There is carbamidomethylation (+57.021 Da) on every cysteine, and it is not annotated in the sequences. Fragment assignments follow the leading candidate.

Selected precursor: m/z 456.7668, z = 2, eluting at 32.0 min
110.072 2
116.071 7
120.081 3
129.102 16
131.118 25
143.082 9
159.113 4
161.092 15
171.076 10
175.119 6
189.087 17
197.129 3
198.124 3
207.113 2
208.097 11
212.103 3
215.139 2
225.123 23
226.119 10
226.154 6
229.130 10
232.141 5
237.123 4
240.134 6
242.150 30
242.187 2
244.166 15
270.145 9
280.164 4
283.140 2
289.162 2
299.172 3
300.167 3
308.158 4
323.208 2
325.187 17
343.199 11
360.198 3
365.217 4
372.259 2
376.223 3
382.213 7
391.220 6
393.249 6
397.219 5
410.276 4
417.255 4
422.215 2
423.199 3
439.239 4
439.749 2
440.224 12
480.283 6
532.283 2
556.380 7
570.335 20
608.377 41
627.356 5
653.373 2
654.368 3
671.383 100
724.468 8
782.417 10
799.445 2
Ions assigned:
m/z 175.119: y(1)
m/z 232.141: y(2)
m/z 360.198: y(3)
m/z 229.130: y(4)++
m/z 570.335: y(5)
m/z 671.383: y(6)
m/z 799.445: y(7)
m/z 242.150: b(2)
m/z 343.199: b(3)
m/z 439.239: y(4)-H2O
m/z 440.224: y(4)-NH3
m/z 653.373: y(6)-H2O
m/z 782.417: y(7)-NH3
m/z 391.220: y(7)-H2O++
m/z 225.123: b(2)-NH3
m/z 325.187: b(3)-H2O
m/z 197.129: int. TL-H2O
m/z 198.124: int. PQ-CO
m/z 215.139: int. TL
m/z 226.119: int. PQ
m/z 283.140: int. PQG
Putative IDs:
1. LQTLPQGR - 99%
Mods: none | Chemical formula: C39H69N13O12 | Matched intensity: 49% | Observed mass: 911.519 Da | Residues whose order the peaks leave open: none

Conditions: The sample analysed here came from Homo sapiens. The peptide ions were fragmented by HCD.